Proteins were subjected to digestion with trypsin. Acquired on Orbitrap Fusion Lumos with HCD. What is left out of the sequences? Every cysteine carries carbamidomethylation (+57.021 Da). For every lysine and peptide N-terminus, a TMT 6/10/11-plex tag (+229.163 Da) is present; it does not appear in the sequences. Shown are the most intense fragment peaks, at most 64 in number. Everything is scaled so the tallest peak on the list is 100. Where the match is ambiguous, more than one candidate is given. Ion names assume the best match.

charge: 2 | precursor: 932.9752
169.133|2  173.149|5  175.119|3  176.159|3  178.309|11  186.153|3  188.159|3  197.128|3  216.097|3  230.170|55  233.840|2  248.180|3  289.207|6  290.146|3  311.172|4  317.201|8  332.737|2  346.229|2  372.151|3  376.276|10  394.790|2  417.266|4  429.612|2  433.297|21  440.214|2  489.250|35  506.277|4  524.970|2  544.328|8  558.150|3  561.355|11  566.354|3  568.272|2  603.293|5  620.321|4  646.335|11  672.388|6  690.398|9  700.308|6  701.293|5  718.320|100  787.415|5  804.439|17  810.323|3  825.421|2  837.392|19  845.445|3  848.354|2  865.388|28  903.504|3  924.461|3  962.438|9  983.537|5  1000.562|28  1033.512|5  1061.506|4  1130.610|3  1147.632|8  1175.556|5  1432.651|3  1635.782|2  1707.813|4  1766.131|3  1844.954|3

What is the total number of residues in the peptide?
The peptide has 13 residues.

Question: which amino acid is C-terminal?
K = lysine.

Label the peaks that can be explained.
376.276,y1+ +K
433.297,y2+ +G
561.355,y3+ +Q
690.398,y4+ +E
804.439,y5+ +N
903.504,y6+ +V
1000.562,y7+ +P
1147.632,y8+ +F
317.201,b1+ +S
489.250,b3+ +GD
603.293,b4+ +N
718.320,b5+ +D
865.388,b6+ +F
962.438,b7+ +P
1061.506,b8+ +V
1175.556,b9+ +N
1432.651,b11+ +EQ
544.328,y3-NH3+
672.388,y4-H2O+
787.415,y5-NH3+
983.537,y7-NH3+
1130.610,y8-NH3+
700.308,b5-H2O+
701.293,b5-NH3+
848.354,b6-NH3+
289.207,a1+
346.229,a2+
837.392,a6+
1033.512,a8+
924.461,parent-NH3++
169.133,internal PV-CO
197.128,internal PV
311.172,internal PVN
372.151,internal NEQ
440.214,internal PVNE
568.272,internal PVNEQ
230.170,tag ion

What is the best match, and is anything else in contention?
SGDNDFPVNEQGK - 0.99

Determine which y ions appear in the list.
y1, y2, y3, y4, y5, y6, y7 and y8.

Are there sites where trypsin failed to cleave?
None were missed.